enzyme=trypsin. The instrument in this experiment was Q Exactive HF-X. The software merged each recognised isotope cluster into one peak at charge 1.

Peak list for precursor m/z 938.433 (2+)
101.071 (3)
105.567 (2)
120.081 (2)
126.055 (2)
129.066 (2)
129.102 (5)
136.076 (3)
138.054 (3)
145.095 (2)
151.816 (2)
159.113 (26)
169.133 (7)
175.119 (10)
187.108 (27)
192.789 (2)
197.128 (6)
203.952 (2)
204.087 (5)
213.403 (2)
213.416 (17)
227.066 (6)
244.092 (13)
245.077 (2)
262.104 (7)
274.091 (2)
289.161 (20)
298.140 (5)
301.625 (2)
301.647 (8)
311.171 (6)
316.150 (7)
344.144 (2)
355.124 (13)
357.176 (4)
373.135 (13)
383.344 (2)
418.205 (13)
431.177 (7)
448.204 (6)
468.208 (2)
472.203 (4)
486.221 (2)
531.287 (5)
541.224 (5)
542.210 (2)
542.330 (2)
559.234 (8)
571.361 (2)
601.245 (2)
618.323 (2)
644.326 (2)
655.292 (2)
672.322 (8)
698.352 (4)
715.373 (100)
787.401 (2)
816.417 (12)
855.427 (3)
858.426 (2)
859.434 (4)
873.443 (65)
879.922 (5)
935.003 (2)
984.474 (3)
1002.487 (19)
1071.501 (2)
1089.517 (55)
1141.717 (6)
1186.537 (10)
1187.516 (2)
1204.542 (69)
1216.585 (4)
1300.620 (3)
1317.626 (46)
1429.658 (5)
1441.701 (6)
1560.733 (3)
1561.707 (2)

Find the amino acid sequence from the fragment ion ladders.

For the precursor at m/z 938.433 in charge state 2+, the neutral mass is 1874.851 Da.

y ions: C-terminus first, starting mass water plus a proton (19.018):
y1 175.119: +156.101 = R
y2 289.161: +114.042 = N
y3 418.205: +129.044 = E
y4 531.287: +113.082 = L/I
y5 618.323: +87.036 = S
y6 715.373: +97.050 = P
y7 816.417: +101.044 = T
y8 873.443: +57.026 = G
y9 1002.487: +129.044 = E
y10 1089.517: +87.030 = S
y11 1204.542: +115.025 = perhaps D
y12 1317.626: +113.084 = L/I
Delta mass, final y ion to intact peptide (MH+): 558.23 = an unread stretch

b ions in order from the N-terminus, measured from a proton (1.007):
b2 187.108: +186.101 = a gap, perhaps S + V
b3 316.150: +129.042 = E
b4 431.177: +115.027 = D
b5 559.234: +128.057 = Q
b6 672.322: +113.088 = L/I

Partial sequence: [186.101]EDQL[115.025]SEGTPSLENR. Leu and Ile weigh the same, so both are written L.

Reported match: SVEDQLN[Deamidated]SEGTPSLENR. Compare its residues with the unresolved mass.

186.101: SV, 186.100 by calculation
115.025: N[Deamidated], 115.027 by calculation
The whole peptide comes to 1874.849 Da, against 1874.851 measured.

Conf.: 0.99
Assignments:
101.071	imm. Q
159.113	a2
175.119	y1
187.108	b2
227.066	ED-H2O internal
244.092	DQ internal
245.077	ED internal
289.161	y2
298.140	b3-H2O
316.150	b3
344.144	VED internal
355.124	EDQ-H2O internal
357.176	DQL internal
373.135	EDQ internal
418.205	y3
431.177	b4
472.203	VEDQ internal
486.221	EDQL internal
531.287	y4
541.224	b5-H2O
542.210	b5-NH3
559.234	b5
618.323	y5
644.326	a6
655.292	b6-NH3
672.322	b6
698.352	y6-NH3
715.373	y6
816.417	y7
855.427	y8-H2O
873.443	y8
984.474	y9-H2O
1002.487	y9
1071.501	y10-H2O
1089.517	y10
1186.537	y11-H2O
1187.516	y11-NH3
1204.542	y11
1317.626	y12